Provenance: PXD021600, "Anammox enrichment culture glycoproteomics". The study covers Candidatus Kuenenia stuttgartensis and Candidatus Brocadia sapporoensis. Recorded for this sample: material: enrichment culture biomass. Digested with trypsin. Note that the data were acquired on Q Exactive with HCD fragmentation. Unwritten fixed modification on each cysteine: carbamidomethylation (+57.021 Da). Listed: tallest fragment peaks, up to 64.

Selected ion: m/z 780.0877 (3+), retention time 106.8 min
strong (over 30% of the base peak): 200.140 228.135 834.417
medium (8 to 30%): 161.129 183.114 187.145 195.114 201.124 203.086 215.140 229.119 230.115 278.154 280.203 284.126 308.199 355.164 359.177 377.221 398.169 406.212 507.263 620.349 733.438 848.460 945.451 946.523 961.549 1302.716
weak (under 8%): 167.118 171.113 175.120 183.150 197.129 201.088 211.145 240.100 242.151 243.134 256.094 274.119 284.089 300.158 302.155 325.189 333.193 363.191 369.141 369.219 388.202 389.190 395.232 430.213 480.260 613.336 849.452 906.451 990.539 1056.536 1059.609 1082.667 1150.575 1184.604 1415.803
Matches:
1) NLMAVAEGHLNNILDILTQMK (confidence 99%)
Modifications: none
Chemical formula: C101H172N28O31S2
Calculated monoisotopic mass: 2337.2185 Da
Precursor mass error: +9.7 ppm
Share of listed intensity explained: 56%
Bond coverage: 13 of 20
Measured neutral mass: 2337.241 Da
Annotated peaks: 171.113 internal AV, 187.145 internal LT-CO, 197.129 internal LT-H2O, 200.140 a2, 201.088 internal AE, 201.124 internal LD-CO, 203.086 internal MA, 215.140 internal LT, 228.135 b2, 229.119 internal LD, 230.115 internal TQ, 242.151 internal AVA, 278.154 y2, 300.158 internal VAE, 302.155 internal MAV, 359.177 b3, 388.202 y3-H2O, 389.190 y3-NH3, 406.212 y3, 430.213 b4, 507.263 y4, 620.349 y5, 733.438 y6, 848.460 y7, 961.549 y8, 990.539 y18^2+, 1150.575 b11, 1302.716 y11, 1415.803 y12